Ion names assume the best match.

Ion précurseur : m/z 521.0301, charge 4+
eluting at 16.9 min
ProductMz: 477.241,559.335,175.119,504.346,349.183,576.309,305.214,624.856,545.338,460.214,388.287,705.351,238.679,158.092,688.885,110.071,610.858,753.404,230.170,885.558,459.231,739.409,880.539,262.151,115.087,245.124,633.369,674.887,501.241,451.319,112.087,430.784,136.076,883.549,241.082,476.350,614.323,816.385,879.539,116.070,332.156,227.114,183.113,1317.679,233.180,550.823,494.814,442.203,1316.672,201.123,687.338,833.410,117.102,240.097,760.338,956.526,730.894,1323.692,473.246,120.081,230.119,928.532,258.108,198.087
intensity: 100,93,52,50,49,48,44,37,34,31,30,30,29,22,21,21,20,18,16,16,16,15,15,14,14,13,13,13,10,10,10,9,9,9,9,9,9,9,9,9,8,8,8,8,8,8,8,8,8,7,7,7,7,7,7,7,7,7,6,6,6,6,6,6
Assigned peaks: 175.119 -> y1+ +R, 262.151 -> y2+ +S, 349.183 -> y3+ +S, 477.241 -> y4+ +Q, 576.309 -> y5+ +V, 705.351 -> y6+ +E, 833.410 -> y7+ +Q, 504.346 -> b2+ +[TMTpro]-KA, 430.784 -> b5++ +LSR, 494.814 -> b6++ +Q, 559.335 -> b7++ +E, 624.856 -> b8++ +M, 688.885 -> b9++ +Q, 753.404 -> b10++ +E, 158.092 -> y1-NH3+, 245.124 -> y2-NH3+, 332.156 -> y3-NH3+, 459.231 -> y4-H2O+, 460.214 -> y4-NH3+, 230.119 -> y4-H2O++, 687.338 -> y6-H2O+, 816.385 -> y7-NH3+, 550.823 -> b7-NH3++, 476.350 -> a2+, 183.113 -> LS-H2O internal, 201.123 -> LS internal, 240.097 -> QE-H2O internal, 258.108 -> QE internal, 501.241 -> SRQE internal, 112.087 -> immonium R-NH3, 305.214 -> tag ion
Candidate peptides: {"[TMTpro]-KALSRQEMQEVQSSR": 0.50, "K[TMTpro]ALSRQEMQEVQSSR": 0.50}
Organism: Homo sapiens
Measured neutral mass: 2080.091 Da

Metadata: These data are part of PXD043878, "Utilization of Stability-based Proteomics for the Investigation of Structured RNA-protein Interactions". The specimen is from Homo sapiens. Recorded for this sample: strain: LNCaP; material: nuclear lysate. Protease: trypsin. Spectra from Orbitrap Exploris 480, fragmentation method HCD.